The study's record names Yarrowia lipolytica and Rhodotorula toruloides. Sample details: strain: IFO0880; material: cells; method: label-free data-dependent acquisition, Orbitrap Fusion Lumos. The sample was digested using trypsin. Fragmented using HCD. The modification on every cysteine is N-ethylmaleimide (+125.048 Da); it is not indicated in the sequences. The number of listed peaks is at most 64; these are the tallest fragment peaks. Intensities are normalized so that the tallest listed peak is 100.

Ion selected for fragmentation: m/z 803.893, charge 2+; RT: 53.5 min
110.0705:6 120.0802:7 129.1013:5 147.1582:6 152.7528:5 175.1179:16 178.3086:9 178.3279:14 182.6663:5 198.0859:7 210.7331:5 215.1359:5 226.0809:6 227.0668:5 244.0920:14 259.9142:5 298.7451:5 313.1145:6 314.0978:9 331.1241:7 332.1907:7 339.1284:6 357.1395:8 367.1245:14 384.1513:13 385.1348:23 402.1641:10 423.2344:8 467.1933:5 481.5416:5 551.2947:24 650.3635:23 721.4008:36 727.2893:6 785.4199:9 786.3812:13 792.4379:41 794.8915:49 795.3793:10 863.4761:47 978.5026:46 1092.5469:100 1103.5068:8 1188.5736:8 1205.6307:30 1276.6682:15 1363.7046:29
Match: QDSALNDAAAVQFTR
Confidence: high, 99%
Modified residues: none
Calculated monoisotopic mass: 1605.7747 Da
Explained intensity: 78%
Matched peaks:
- imm. F, 120.0802
- y1+, 175.1179
- b2-H2O+, 226.0809
- b2-NH3+, 227.0668
- b2+, 244.0920
- b3-H2O+, 313.1145
- b3-NH3+, 314.0978
- b3+, 331.1241
- b4-H2O+, 384.1513
- b4-NH3+, 385.1348
- b4+, 402.1641
- y3+, 423.2344
- y4+, 551.2947
- y5+, 650.3635
- y6+, 721.4008
- b7-NH3+, 727.2893
- y7+, 792.4379
- p-H2O++, 794.8915
- p-NH3++, 795.3793
- y8+, 863.4761
- y9+, 978.5026
- y10+, 1092.5469
- y11+, 1205.6307
- y12+, 1276.6682
- y13+, 1363.7046